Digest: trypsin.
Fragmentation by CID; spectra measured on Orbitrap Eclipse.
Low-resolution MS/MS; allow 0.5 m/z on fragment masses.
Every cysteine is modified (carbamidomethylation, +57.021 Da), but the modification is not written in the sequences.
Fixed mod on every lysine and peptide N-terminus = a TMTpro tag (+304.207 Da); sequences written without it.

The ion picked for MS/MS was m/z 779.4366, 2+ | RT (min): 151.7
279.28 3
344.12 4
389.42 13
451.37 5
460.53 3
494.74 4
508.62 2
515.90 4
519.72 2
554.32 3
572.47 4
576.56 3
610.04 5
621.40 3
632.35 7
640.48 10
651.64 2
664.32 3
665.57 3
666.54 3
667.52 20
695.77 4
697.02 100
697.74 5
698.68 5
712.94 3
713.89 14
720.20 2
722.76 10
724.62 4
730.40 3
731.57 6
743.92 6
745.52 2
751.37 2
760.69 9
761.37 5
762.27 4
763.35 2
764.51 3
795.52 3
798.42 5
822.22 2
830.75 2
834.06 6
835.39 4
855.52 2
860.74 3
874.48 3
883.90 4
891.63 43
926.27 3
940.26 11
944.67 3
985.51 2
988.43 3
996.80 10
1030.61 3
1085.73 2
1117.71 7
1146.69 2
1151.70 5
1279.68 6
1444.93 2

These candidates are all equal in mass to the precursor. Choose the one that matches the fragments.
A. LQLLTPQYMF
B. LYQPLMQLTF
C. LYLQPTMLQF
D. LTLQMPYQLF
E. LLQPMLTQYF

D: LTLQMPYQLF. The counts of b and y ions that match are 1 for A, 1 for B, 2 for C, 11 for D and 0 for E.

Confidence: 0.99
Ion assignments: 279.28 y2; 389.42 y3-H2O; 632.35 b3; 667.52 y5; 760.69 b4; 798.42 y6; 874.48 b5-NH3; 891.63 b5; 1151.70 b7; 1279.68 b8